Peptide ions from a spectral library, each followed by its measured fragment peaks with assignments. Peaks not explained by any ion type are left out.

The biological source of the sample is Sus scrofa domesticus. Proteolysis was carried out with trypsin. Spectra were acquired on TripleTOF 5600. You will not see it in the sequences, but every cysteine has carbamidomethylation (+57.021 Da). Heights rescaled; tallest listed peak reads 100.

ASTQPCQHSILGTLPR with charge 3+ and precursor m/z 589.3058
131.082 3 a2
159.073 2 b2
242.114 5 b3-18
255.144 5 y2-17
258.089 4 PC internal
272.171 4 y2
370.174 5 b4-18
386.149 5 QPC internal
486.297 3 y4
523.205 2 PCQH internal
536.613 3 y14(3+)
543.324 29 y5
583.291 3 prec-18(3+)
641.340 7 y11(2+)
656.410 30 y6
680.865 7 y12-18(2+)
689.867 100 y12(2+)
744.890 8 y13-18(2+)
745.386 16 y13-17(2+)
753.900 3 y13(2+)
769.494 11 y7
804.428 7 y14(2+)
838.513 2 y8-18
847.937 2 y15(2+)
856.525 30 y8
993.588 23 y9
1121.650 12 y10
1281.668 4 y11
1378.740 4 y12
Chance of being right: 99%

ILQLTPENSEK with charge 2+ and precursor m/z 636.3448
199.179 20 a2
227.101 2 PE internal
227.173 12 b2
242.150 12 LQ internal
327.242 1 a3
341.143 3 PEN internal
352.168 8 y6(2+)
355.233 35 b3
363.190 6 y3
440.322 2 a4
460.200 4 y4-17
468.318 8 b4
477.229 7 y4
514.256 22 y9-18(2+)
514.746 3 y9-17(2+)
523.261 16 y9(2+)
551.356 4 b5-18
557.223 2 PENSE internal
569.368 10 b5
579.801 4 y10(2+)
606.268 4 y5
685.310 3 y6-18
686.294 2 y6-17
703.325 100 y6
786.367 4 y7-18
787.345 2 y7-17
804.374 73 y7
899.439 7 y8-18
917.455 81 y8
1027.506 5 y9-18
1028.486 24 y9-17
1045.518 52 y9
1158.599 10 y10
Chance of being right: 99%

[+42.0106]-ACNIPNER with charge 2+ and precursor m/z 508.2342
388.128 14 b3
451.711 7 y7(2+)
501.207 21 b4
515.256 100 y4
628.341 8 y5
725.359 6 y6-17
885.380 6 y7-17
Chance of being right: 98%